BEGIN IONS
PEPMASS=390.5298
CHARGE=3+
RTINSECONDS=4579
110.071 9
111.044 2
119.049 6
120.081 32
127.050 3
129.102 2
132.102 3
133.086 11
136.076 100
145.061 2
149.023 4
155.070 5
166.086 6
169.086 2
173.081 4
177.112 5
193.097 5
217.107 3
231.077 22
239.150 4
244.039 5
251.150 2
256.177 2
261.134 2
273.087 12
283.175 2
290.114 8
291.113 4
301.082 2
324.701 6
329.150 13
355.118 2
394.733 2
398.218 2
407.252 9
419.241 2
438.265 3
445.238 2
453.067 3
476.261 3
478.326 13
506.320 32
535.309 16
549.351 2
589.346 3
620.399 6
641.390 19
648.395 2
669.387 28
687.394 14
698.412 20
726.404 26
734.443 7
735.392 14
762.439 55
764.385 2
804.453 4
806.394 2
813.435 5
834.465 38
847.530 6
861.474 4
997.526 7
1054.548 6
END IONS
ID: DGYVRIHYF [90%]; else GYVRIHYFD [5%]
Molecular formula: C56H76N14O14 | Monoisotopic mass: 1168.5665 Da | Share of listed intensity explained: 42% | Protein match: Eukaryotic translation initiation factor 3 subunit I (EIF3I, Q13347) | Position in protein: 306-314 | Observed mass: 1168.568 Da
Peaks accounted for for the leading candidate: y1 166.086 | y2 329.150 | y5 735.392 | y6 834.465 | y7 997.526 | y8 1054.548 | a2 145.061 | internal-RIH 407.252 | internal-YVR 419.241 | internal-GYVR 476.261 | internal-VRIH 506.320 | imm(H) 110.071 | imm(F) 120.081 | imm(Y) 136.076

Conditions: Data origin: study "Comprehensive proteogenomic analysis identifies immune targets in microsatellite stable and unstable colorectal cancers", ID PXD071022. The sample comes from Homo sapiens. Experimental condition: material: primary tumor tissue (colon); clinical group: colorectal adenocarcinoma; extract: HLA class I peptides (W6/32 immunoprecipitation). Prep note: protease digestion skipped. Acquired on Orbitrap Ascend.